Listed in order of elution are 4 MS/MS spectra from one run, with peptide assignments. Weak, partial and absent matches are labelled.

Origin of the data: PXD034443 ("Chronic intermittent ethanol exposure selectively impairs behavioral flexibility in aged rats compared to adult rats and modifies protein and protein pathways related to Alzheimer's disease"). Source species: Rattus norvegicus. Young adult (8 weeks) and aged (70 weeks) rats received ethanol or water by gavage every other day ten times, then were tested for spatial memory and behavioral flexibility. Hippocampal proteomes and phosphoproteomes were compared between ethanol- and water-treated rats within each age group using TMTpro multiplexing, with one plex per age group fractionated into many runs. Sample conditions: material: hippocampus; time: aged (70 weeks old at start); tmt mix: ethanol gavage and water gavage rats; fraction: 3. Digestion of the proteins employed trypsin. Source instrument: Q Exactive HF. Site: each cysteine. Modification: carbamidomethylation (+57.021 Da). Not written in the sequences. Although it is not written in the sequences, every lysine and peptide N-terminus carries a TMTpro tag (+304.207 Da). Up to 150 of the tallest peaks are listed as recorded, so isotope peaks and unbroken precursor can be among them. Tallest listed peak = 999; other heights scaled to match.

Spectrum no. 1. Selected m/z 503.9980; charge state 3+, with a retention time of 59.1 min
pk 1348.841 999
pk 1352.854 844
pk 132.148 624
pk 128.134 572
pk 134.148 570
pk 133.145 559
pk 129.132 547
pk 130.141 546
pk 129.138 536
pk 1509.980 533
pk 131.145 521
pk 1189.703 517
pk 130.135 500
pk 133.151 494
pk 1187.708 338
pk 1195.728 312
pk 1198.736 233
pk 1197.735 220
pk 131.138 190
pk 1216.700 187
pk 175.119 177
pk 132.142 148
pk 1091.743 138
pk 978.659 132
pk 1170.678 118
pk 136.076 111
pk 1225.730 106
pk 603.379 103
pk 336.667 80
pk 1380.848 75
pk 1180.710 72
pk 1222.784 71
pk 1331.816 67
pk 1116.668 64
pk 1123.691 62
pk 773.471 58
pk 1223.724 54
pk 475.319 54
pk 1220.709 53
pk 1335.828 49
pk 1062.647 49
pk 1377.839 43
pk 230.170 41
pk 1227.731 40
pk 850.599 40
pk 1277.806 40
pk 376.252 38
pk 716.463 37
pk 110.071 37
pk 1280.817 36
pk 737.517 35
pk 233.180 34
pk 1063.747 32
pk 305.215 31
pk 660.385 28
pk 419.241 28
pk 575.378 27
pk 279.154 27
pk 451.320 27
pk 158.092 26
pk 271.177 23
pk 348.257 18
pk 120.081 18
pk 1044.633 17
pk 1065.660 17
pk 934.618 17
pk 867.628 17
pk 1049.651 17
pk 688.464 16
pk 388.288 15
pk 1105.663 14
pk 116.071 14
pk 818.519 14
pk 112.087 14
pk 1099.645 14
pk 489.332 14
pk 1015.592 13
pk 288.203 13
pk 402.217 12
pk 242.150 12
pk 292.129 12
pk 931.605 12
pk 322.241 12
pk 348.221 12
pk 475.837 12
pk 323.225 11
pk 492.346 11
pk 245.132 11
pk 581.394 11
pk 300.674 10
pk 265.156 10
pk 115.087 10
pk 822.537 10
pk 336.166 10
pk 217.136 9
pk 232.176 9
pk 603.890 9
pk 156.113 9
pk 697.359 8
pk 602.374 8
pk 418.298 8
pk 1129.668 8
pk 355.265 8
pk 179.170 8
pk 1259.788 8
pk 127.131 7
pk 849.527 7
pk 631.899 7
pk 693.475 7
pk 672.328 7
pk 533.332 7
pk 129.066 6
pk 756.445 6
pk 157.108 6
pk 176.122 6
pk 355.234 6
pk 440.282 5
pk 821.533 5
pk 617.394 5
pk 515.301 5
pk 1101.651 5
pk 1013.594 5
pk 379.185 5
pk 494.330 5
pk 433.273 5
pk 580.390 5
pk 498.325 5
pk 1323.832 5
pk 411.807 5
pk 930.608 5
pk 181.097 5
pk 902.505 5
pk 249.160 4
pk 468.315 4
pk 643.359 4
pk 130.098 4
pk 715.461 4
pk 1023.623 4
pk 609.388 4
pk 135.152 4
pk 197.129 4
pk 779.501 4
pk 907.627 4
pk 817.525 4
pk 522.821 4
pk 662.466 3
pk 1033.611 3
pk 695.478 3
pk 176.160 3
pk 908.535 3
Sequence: KLQLMLR
Conf.: 55%
Not ruled out: KLQIMLR 35%
Interpreted peaks for the first candidate:
* 112.087 = R-NH3 immonium
* 127.131 = reporter ion
* 128.134 = reporter ion
* 129.132 = reporter ion
* 129.138 = reporter ion
* 130.135 = reporter ion
* 130.141 = reporter ion
* 131.138 = reporter ion
* 131.145 = reporter ion
* 132.142 = reporter ion
* 132.148 = reporter ion
* 133.145 = reporter ion
* 133.151 = reporter ion
* 134.148 = reporter ion
* 135.152 = reporter ion
* 157.108 = y1-H2O
* 158.092 = y1-NH3
* 175.119 = y1
* 176.122 = y1 isotope
* 271.177 = y2-NH3
* 288.203 = y2
* 305.215 = whole tag
* 402.217 = y3-NH3
* 419.241 = y3
* 498.325 = precursor-NH3+++
* 515.301 = y4-NH3
* 603.379 = b5-NH3++
* 643.359 = y5-NH3
* 660.385 = y5
* 737.517 = b1
* 756.445 = y6-NH3
* 773.471 = y6
* 850.599 = b2
* 978.659 = b3
* 1063.747 = a4
* 1091.743 = b4
* 1222.784 = b5
* 1509.980 = precursor

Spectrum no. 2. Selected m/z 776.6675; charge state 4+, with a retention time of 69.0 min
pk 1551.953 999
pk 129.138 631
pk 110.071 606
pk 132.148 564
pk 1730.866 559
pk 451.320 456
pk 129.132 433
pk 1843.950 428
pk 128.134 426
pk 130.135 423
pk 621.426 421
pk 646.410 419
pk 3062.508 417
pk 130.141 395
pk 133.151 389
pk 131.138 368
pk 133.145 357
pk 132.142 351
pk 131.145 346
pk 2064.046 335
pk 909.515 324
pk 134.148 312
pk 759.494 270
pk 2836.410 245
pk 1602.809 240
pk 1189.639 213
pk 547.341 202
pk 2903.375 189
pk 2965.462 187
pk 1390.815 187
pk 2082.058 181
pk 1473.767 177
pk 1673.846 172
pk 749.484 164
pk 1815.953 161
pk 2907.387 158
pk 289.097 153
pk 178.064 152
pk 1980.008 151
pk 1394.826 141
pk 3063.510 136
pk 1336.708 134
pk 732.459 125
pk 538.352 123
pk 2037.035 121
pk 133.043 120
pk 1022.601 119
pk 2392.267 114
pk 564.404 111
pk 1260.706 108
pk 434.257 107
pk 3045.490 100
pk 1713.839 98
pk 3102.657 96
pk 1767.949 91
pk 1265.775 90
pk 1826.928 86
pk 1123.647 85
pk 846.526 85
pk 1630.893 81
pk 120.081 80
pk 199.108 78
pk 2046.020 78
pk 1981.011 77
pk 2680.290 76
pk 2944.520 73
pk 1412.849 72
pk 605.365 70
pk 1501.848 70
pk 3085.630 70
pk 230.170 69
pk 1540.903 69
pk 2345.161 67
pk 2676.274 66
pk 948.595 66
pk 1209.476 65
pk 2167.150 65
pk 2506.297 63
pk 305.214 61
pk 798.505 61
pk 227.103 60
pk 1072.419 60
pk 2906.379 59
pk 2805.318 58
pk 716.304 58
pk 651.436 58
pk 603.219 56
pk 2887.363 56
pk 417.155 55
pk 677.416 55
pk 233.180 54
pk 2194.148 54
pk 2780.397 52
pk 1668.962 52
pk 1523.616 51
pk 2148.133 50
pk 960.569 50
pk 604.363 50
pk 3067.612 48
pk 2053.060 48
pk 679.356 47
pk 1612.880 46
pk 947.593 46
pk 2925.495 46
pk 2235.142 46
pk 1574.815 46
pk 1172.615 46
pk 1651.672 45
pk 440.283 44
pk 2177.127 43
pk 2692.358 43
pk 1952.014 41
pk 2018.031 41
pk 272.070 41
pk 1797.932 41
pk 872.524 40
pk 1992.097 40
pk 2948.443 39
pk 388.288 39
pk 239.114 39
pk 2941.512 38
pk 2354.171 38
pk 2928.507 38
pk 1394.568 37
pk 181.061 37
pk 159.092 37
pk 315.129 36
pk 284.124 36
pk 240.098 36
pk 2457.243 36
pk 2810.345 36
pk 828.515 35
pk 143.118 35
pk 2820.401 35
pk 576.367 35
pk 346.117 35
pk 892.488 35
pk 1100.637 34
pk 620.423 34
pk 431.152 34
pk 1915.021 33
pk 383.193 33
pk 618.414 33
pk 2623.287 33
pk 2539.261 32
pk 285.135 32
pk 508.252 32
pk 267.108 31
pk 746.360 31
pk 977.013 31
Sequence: ELVLSNNDFHEAGIHTLCQGLK
Conf.: 99%
Interpreted peaks:
* 110.071 = H immonium
* 120.081 = F immonium
* 128.134 = reporter ion
* 129.132 = reporter ion
* 129.138 = reporter ion
* 130.135 = reporter ion
* 130.141 = reporter ion
* 131.138 = reporter ion
* 131.145 = reporter ion
* 132.142 = reporter ion
* 132.148 = reporter ion
* 133.043 = C(cam) immonium
* 133.145 = reporter ion
* 133.151 = reporter ion
* 134.148 = reporter ion
* 239.114 = int HT
* 267.108 = int HE
* 285.135 = int FH
* 289.097 = int CQ
* 305.214 = whole tag
* 346.117 = int CQG
* 431.152 = int SNND
* 434.257 = b1
* 451.320 = y1
* 547.341 = b2
* 564.404 = y2
* 618.414 = a3
* 621.426 = y3
* 646.410 = b3
* 732.459 = y4-NH3
* 749.484 = y4
* 759.494 = b4
* 828.515 = b5-H2O
* 846.526 = b5
* 892.488 = y5-NH3
* 909.515 = y5
* 960.569 = b6
* 1022.601 = y6
* 1123.647 = y7
* 1172.615 = b8-NH3
* 1189.639 = b8
* 1260.706 = y8
* 1336.708 = b9
* 1473.767 = b10
* 1501.848 = y11
* 1574.815 = a11
* 1602.809 = b11
* 1612.880 = y12-H2O
* 1630.893 = y12
* 1673.846 = b12
* 1713.839 = b13-NH3
* 1730.866 = b13
* 1767.949 = y13
* 1815.953 = a14
* 1826.928 = b14-NH3
* 1843.950 = b14
* 1915.021 = y14
* 2064.046 = b16-H2O
* 2082.058 = b16
* 2177.127 = b17-H2O
* 2345.161 = y18

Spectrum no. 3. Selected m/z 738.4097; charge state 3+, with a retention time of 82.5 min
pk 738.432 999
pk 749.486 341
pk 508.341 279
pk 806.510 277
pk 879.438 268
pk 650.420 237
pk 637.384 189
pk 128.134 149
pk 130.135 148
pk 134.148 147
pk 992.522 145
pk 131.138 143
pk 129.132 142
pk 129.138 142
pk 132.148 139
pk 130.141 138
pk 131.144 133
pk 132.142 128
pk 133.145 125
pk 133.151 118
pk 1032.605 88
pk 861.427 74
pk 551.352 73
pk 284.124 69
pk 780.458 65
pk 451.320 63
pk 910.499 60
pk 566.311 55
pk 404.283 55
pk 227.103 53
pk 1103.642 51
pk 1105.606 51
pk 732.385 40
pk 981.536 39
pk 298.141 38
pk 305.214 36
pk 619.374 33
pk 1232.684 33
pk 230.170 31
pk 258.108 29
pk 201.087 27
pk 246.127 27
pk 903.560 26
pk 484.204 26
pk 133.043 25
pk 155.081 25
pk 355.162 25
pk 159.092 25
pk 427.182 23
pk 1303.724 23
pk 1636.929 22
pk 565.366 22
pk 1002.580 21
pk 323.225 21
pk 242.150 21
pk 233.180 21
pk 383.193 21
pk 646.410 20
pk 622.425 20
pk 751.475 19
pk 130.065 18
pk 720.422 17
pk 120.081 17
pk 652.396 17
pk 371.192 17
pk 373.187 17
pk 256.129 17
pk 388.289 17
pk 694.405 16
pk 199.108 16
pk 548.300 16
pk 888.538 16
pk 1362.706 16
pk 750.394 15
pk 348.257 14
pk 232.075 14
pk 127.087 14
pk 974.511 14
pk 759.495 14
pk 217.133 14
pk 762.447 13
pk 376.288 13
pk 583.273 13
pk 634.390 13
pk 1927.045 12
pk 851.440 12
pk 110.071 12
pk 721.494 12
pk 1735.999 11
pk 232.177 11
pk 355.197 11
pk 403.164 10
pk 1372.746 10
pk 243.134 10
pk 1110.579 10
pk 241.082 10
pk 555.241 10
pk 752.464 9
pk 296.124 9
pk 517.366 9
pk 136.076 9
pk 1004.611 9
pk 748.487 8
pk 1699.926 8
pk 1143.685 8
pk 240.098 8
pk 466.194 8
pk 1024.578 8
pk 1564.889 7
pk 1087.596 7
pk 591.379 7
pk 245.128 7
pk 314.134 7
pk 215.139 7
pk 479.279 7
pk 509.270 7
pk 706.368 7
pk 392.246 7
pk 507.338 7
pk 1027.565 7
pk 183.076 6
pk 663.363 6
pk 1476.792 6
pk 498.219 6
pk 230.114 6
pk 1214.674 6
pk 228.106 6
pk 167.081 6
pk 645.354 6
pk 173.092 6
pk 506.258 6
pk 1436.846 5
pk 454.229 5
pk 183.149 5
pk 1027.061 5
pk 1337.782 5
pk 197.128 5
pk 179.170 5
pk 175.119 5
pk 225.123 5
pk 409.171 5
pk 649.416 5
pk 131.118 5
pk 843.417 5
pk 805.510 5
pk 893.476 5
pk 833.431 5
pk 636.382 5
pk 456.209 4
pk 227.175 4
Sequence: VFVVGPEAEACLEGK
Conf.: 99%
Interpreted peaks:
* 120.081 = F immonium
* 127.087 = int GP-CO
* 128.134 = reporter ion
* 129.132 = reporter ion
* 129.138 = reporter ion
* 130.135 = reporter ion
* 130.141 = reporter ion
* 131.138 = reporter ion
* 131.144 = reporter ion
* 132.142 = reporter ion
* 132.148 = reporter ion
* 133.043 = C(cam) immonium
* 133.145 = reporter ion
* 133.151 = reporter ion
* 134.148 = reporter ion
* 155.081 = int GP
* 173.092 = int EA-CO
* 183.076 = int EA-H2O
* 199.108 = int PE-CO
* 201.087 = int EA
* 215.139 = int LE-CO
* 225.123 = int LE-H2O
* 227.103 = int PE
* 228.106 = int PE isotope
* 232.075 = int AC
* 243.134 = int LE
* 284.124 = int GPE
* 298.141 = int PEA
* 305.214 = whole tag
* 355.162 = int GPEA
* 376.288 = a1
* 383.193 = int VGPE
* 403.164 = int CLE
* 404.283 = b1
* 427.182 = int PEAE
* 451.320 = y1
* 498.219 = int PEAEA
* 508.341 = y2
* 551.352 = b2
* 619.374 = y3-H2O
* 622.425 = a3
* 637.384 = y3
* 650.420 = b3
* 721.494 = a4
* 749.486 = b4
* 806.510 = b5
* 893.476 = y5-NH3
* 903.560 = b6
* 910.499 = y5
* 981.536 = y6
* 1004.611 = a7
* 1032.605 = b7
* 1103.642 = b8
* 1110.579 = y7
* 1214.674 = b9-H2O
* 1232.684 = b9
* 1303.724 = b10

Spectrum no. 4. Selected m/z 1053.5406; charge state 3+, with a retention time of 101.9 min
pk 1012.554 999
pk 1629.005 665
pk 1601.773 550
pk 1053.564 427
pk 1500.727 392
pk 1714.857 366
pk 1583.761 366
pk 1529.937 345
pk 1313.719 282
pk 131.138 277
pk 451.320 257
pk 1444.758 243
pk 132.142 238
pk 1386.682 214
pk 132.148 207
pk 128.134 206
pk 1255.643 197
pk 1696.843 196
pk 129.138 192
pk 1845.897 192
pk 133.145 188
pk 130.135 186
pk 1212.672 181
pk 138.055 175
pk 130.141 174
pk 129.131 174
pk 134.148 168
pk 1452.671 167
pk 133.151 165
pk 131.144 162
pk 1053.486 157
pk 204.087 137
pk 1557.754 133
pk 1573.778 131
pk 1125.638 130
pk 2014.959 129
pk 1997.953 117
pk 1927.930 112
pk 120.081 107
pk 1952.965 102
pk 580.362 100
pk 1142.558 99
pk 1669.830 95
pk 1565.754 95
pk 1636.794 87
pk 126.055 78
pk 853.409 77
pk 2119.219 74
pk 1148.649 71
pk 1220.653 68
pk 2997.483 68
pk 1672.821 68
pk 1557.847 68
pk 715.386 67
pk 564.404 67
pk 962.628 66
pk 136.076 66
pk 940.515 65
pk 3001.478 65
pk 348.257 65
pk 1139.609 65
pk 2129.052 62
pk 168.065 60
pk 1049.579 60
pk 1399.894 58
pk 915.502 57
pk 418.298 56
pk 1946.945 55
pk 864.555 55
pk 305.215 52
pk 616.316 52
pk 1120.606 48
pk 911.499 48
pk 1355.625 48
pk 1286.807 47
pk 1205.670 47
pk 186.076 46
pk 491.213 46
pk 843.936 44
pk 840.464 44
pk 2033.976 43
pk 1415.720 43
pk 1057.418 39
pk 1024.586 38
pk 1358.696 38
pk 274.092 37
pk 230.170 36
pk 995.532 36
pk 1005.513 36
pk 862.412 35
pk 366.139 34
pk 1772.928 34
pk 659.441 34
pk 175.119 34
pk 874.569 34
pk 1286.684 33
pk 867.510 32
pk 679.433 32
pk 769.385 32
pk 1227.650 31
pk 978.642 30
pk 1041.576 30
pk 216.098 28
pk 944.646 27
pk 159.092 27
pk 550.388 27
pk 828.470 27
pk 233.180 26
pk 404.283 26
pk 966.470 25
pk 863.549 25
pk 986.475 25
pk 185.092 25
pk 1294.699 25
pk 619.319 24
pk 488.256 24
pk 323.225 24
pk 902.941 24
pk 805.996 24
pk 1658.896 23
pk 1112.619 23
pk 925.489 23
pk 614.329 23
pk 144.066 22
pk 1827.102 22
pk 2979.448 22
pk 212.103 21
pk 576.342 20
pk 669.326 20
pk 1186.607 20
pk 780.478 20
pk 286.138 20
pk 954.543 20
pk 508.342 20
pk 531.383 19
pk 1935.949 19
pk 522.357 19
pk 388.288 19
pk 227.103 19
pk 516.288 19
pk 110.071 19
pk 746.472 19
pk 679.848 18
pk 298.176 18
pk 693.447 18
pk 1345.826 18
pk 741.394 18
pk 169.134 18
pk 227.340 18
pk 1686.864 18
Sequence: RDACFTSLMNTLMTSLPSLVQQQGR
Conf.: 99%
Interpreted peaks:
* 120.081 = F immonium
* 128.134 = reporter ion
* 129.131 = reporter ion
* 129.138 = reporter ion
* 130.135 = reporter ion
* 130.141 = reporter ion
* 131.138 = reporter ion
* 131.144 = reporter ion
* 132.142 = reporter ion
* 132.148 = reporter ion
* 133.145 = reporter ion
* 133.151 = reporter ion
* 134.148 = reporter ion
* 175.119 = y1
* 185.092 = int PS
* 216.098 = int NT
* 298.176 = int SLP
* 305.215 = whole tag
* 488.256 = y4
* 576.342 = b2
* 616.316 = y5
* 619.319 = b8-H2O++
* 715.386 = y6
* 828.470 = y7
* 915.502 = y8
* 995.532 = y9-NH3
* 1012.554 = y9
* 1125.638 = y10
* 1142.558 = b7
* 1212.672 = y11
* 1227.650 = a8
* 1255.643 = b8
* 1313.719 = y12
* 1358.696 = a9
* 1386.682 = b9
* 1444.758 = y13
* 1500.727 = b10
* 1557.847 = y14
* 1573.778 = a11
* 1583.761 = b11-H2O
* 1601.773 = b11
* 1658.896 = y15
* 1686.864 = a12
* 1696.843 = b12-H2O
* 1714.857 = b12
* 1772.928 = y16
* 1845.897 = b13
* 1946.945 = b14
* 2033.976 = b15
* 2129.052 = b16-H2O